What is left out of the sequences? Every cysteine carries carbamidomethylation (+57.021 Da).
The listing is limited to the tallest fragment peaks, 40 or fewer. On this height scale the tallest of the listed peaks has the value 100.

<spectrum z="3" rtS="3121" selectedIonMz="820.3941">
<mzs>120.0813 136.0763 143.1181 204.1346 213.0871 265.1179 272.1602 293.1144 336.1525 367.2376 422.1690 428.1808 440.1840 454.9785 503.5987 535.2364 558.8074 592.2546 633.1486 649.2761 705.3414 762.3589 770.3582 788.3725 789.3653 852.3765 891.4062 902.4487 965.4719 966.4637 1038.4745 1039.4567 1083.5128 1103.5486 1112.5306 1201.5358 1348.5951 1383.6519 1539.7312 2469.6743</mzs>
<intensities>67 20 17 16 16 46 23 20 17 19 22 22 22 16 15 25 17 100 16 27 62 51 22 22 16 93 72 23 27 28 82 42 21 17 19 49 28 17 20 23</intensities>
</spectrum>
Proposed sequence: AVTLEASFTPDSQFIM(+15.99)IGSEDGK (90%)
Theoretical neutral mass: 2458.1574 Da; Precursor mass error: +1.3 ppm; Matched intensity: 39%; Observed mass: 2458.160 Da
Ion assignments:
204.1346 → y2
535.2364 → y5
592.2546 → y6
705.3414 → y7
852.3765 → y8
1112.5306 → y10
770.3582 → y14^2
272.1602 → b3
367.2376 → b4-18
143.1181 → a2
213.0871 → int PD
428.1808 → int PDSQ
120.0813 → imm. F
Probably mixed in: EYFYFELDETER (2+), giving b2 293.1144, b3 440.1840, y5 649.2761, y6 762.3589, y7 891.4062, y8 1038.4745, y9 1201.5358

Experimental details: The biological material was derived from Homo sapiens. The proteins had been digested by trypsin. How were the ions fragmented? By HCD.